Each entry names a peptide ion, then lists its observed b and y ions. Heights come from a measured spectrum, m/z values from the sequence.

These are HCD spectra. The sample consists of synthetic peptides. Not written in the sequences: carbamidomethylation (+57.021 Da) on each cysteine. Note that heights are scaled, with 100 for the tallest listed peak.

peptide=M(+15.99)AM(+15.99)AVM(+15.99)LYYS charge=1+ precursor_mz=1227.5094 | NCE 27
219.0798 (12.4) (b2+)
366.1152 (52.6) (b3+)
437.1523 (71.1) (b4+)
536.2207 (100.0) (b5+)
683.2561 (84.5) (b6+)
692.2960 (20.6) (y5+)
791.3644 (3.1) (y6+)
796.3402 (100.0) (b7+)
959.4035 (90.7) (b8+)
1122.4668 (36.1) (b9+)

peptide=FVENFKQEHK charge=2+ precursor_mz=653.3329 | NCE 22
147.1128 (25.0) (y1+)
247.1441 (41.0) (b2+)
284.1717 (54.0) (y2+)
376.1867 (16.0) (b3+)
413.2143 (9.0) (y3+)
465.7432 (19.0) (y7++)
490.2296 (13.0) (b4+)
530.2645 (100.0) (y8++)
541.2729 (21.0) (y4+)
579.7988 (30.0) (y9++)
580.2802 (70.0) (b9++)
637.2980 (16.0) (b5+)
669.3679 (25.0) (y5+)
765.3930 (11.0) (b6+)
816.4363 (15.0) (y6+)
893.4516 (8.0) (b7+)
930.4792 (34.0) (y7+)
1022.4942 (49.0) (b8+)
1059.5217 (48.0) (y8+)
1159.5531 (26.0) (b9+)

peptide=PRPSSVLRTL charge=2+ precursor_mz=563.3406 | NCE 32
132.1019 (17.7) (y1+)
233.1496 (31.4) (y2+)
254.1611 (15.7) (b2+)
312.6768 (3.9) (b6++)
369.2189 (3.9) (b7++)
389.2507 (5.9) (y3+)
436.7636 (23.5) (y8++)
438.2459 (3.9) (b4+)
447.2694 (100.0) (b8++)
497.7932 (54.9) (b9++)
525.2780 (13.7) (b5+)
624.3464 (60.8) (b6+)
688.4352 (5.9) (y6+)
737.4304 (52.9) (b7+)
775.4672 (13.7) (y7+)
872.5200 (68.6) (y8+)

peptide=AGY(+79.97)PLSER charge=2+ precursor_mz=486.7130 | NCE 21
129.0659 (5.0) (b2+)
175.1190 (4.0) (y1+)
301.1689 (5.0) (y5++)
304.1616 (3.0) (y2+)
372.0955 (77.0) (b3+)
391.1936 (12.0) (y3+)
422.6837 (18.0) (y6++)
451.1944 (29.0) (y7++)
469.1483 (2.0) (b4+)
504.2776 (4.0) (y4+)
582.2324 (5.0) (b5+)
601.3304 (100.0) (y5+)
669.2643 (1.0) (b6+)
798.3069 (1.0) (b7+)
844.3600 (13.0) (y6+)
901.3815 (4.0) (y7+)

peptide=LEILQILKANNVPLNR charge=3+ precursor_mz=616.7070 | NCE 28
175.1190 (2.0) (y1+)
243.1339 (75.0) (b2+)
250.1530 (14.0) (y4++)
299.6872 (1.0) (y5++)
356.2180 (35.0) (b3+)
402.2459 (2.0) (y3+)
469.3021 (8.0) (b4+)
499.2987 (100.0) (y4+)
513.2961 (16.0) (y9++)
568.8555 (3.0) (b10++)
569.8382 (23.0) (y10++)
597.3607 (8.0) (b5+)
598.3671 (8.0) (y5+)
625.8770 (15.0) (b11++)
626.3802 (37.0) (y11++)
675.4112 (7.0) (b12++)
690.4095 (60.0) (y12++)
710.4447 (7.0) (b6+)
712.4100 (5.0) (y6+)
746.9515 (65.0) (y13++)
803.4936 (62.0) (y14++)
823.5287 (4.0) (b7+)
826.4530 (4.0) (y7+)
868.0149 (12.0) (y15++)
897.4901 (8.0) (y8+)
1022.6608 (2.0) (b9+)
1025.5851 (3.0) (y9+)
1136.7037 (1.0) (b10+)
1138.6691 (2.0) (y10+)
1250.7467 (3.0) (b11+)
1251.7532 (2.0) (y11+)

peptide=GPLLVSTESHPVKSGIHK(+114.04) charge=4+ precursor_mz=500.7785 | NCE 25
155.0815 (31.0) (b2+)
268.1656 (29.0) (b3+)
381.2496 (12.0) (b4+)
401.8913 (1.0) (y10+++)
444.9055 (1.0) (y11+++)
478.5880 (7.0) (y12+++)
480.3181 (6.0) (b5+)
490.2878 (9.0) (y8++)
507.5987 (18.0) (y13+++)
540.6215 (21.0) (y14+++)
558.8173 (4.0) (y9++)
567.3501 (1.0) (b6+)
578.3162 (9.0) (y15+++)
602.3333 (12.0) (y10++)
616.0109 (5.0) (y16+++)
666.8546 (19.0) (y11++)
673.3774 (2.0) (b13++)
717.3784 (29.0) (y12++)
760.8944 (100.0) (y13++)
783.4471 (1.0) (y6+)
810.4286 (33.0) (y14++)
866.9706 (3.0) (y15++)
979.5684 (6.0) (y8+)

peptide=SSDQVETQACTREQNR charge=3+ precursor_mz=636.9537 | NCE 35
175.0713 (12.0) (b2+)
175.1190 (8.0) (y1+)
289.1619 (1.0) (y2+)
290.0983 (6.0) (b3+)
402.2096 (2.0) (y6++)
417.2205 (4.0) (y3+)
418.1569 (8.0) (b4+)
482.2249 (3.0) (y7++)
517.2253 (3.0) (b5+)
517.7435 (10.0) (y8++)
546.2631 (3.0) (y4+)
581.7727 (10.0) (y9++)
632.2966 (45.0) (y10++)
696.8179 (100.0) (y11++)
746.3521 (63.0) (y12++)
810.3813 (17.0) (y13++)
867.8948 (18.0) (y14++)
911.4108 (2.0) (y15++)
946.4113 (5.0) (b9+)